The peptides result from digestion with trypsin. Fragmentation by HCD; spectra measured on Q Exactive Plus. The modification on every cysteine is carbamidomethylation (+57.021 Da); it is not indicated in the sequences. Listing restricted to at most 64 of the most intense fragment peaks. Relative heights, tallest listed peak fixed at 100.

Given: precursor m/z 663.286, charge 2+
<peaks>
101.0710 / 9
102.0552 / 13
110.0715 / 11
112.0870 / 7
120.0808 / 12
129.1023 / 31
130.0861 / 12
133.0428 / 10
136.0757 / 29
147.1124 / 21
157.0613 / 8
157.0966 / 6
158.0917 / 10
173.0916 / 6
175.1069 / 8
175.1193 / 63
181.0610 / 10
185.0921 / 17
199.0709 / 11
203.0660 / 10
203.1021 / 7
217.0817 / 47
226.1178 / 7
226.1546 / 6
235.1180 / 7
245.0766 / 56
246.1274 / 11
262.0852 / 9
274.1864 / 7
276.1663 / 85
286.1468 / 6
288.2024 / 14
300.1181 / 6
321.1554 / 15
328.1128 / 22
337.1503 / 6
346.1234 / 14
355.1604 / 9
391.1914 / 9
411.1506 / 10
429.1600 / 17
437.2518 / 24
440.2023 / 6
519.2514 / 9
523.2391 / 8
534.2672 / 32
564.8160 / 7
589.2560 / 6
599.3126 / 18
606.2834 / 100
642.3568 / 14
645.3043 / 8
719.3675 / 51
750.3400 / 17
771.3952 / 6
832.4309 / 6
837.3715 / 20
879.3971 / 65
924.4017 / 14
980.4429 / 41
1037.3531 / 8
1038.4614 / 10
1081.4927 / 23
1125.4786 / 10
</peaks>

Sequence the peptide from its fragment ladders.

The precursor is at m/z 663.286, its charge is 2+, and its neutral mass is 1324.557 Da.

y series read C-terminus first; origin at water plus a proton (19.018):
y1 175.1193: +156.1015 = R
y2 276.1663: +101.0470 = T
y3 391.1914: +115.0251 = D
y4 519.2514: +128.0600 = Q
y5 606.2834: +87.0320 = S
y6 719.3675: +113.0841 = L/I
y7 879.3971: +160.0296 = C(+57.02)
y8 980.4429: +101.0458 = T
y9 1081.4927: +101.0498 = T
From the end of the y ladder to the whole peptide (MH+): 244.07 = a gap that may be D + E, or M(+15.99) + P (this step gives no order)

b series, N-terminal residue first, counted from a proton (1.007):
b2 245.0766: +244.0693 = a gap that may be D + E, or M(+15.99) + P (this step gives no order)
b3 346.1234: +101.0468 = T

So far the sequence reads <244.0693>TTCLSQDTR, with masses in place of the unread parts. Any L could be I.

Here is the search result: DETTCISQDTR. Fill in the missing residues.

Gap 244.0693 -> DE (244.070)
Calculated mass 1324.557 Da; observed 1324.557 Da.

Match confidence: 0.99
Peaks accounted for: y1 at 175.1193, y2 at 276.1663, y3 at 391.1914, y4 at 519.2514, y5 at 606.2834, y6 at 719.3675, y7 at 879.3971, y7 2+ at 440.2023, y8 at 980.4429, y9 at 1081.4927, b2 at 245.0766, b3 at 346.1234, y1-NH3 at 158.0917, y5-NH3 at 589.2560, b3-H2O at 328.1128, b4-H2O at 429.1600, a2 at 217.0817, int. TT-CO at 175.1069, int. TT-H2O at 185.0921, int. TT at 203.1021, int. TC at 262.0852, imm Q at 101.0710, imm E at 102.0552, imm R-NH3 at 112.0870, imm C(cam) at 133.0428